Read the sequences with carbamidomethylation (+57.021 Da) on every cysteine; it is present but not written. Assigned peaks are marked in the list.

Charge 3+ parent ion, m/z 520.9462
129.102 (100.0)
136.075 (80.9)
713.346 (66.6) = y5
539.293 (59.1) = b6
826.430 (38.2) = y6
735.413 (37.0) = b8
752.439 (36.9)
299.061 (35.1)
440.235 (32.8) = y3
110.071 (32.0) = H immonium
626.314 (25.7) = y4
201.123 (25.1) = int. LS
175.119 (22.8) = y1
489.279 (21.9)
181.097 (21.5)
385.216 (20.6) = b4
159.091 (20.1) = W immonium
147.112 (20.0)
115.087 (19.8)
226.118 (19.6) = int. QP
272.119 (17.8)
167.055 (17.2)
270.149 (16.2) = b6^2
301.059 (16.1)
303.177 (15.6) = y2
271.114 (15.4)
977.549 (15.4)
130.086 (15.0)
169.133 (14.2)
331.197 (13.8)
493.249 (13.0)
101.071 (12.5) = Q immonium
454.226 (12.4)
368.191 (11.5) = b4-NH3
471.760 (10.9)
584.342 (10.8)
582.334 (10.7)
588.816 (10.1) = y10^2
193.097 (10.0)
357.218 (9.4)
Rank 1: KGAQPGPVLSWHQR
Confidence: very likely, 90%
Modified residues: none
Precursor error: -9.8 ppm
Matched intensity: 46%
Bond coverage: 8 of 13
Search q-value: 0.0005
Taxon: Arabidopsis thaliana
Measured neutral mass: 1559.817 Da
Termini: one end was not made by the enzyme

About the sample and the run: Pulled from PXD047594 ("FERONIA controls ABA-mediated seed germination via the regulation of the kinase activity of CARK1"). The sample was prepared from Arabidopsis thaliana. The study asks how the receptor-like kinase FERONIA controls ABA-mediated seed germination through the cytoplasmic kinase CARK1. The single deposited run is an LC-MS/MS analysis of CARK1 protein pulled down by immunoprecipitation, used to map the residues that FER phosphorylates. Protein cleavage by trypsin. MS2 spectra: HCD, acquired on Q Exactive HF.